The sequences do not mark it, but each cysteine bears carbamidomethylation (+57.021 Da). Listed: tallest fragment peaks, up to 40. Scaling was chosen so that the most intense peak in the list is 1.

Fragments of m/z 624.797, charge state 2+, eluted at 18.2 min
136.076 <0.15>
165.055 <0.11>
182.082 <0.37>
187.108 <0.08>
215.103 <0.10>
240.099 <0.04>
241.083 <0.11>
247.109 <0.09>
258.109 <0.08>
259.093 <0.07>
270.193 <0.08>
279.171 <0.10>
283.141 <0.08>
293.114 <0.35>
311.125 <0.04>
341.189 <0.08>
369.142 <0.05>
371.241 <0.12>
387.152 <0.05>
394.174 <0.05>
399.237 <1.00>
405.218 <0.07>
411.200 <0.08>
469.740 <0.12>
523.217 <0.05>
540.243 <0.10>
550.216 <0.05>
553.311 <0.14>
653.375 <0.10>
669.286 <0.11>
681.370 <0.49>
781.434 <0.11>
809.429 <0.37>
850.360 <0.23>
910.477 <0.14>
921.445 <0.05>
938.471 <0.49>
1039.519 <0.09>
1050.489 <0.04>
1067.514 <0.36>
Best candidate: RLEPGQQEEY (0.99)
Matched intensity: 91%
Bonds covered: 7 of 9
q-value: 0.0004
Order not shown by the fragments: R1-L2, P4-G5
Fragment assignments: 136.076: Y immonium; 182.082: y1; 240.099: QE-18 internal; 241.083: EE-18 internal; 258.109: QE internal; 259.093: EE internal; 270.193: b2; 283.141: PGQ internal; 293.114: y2-18; 311.125: y2; 341.189: b6^2; 369.142: QEE-18 internal; 371.241: a3; 387.152: QEE internal; 399.237: b3; 405.218: b7^2; 411.200: PGQQ internal; 469.740: b8^2; 540.243: PGQQE internal; 550.216: y4-18; 553.311: b5; 653.375: a6; 669.286: PGQQEE internal; 681.370: b6; 781.434: a7; 809.429: b7; 850.360: y7; 910.477: a8; 921.445: b8-17; 938.471: b8; 1039.519: a9; 1050.489: b9-17; 1067.514: b9

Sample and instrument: This one is from Homo sapiens. Experimental condition: method: Orbitrap Fusion Lumos, chymotrypsin digest, EThcD. Enzymatic digestion was performed using chymotrypsin. Fragmentation by HCD.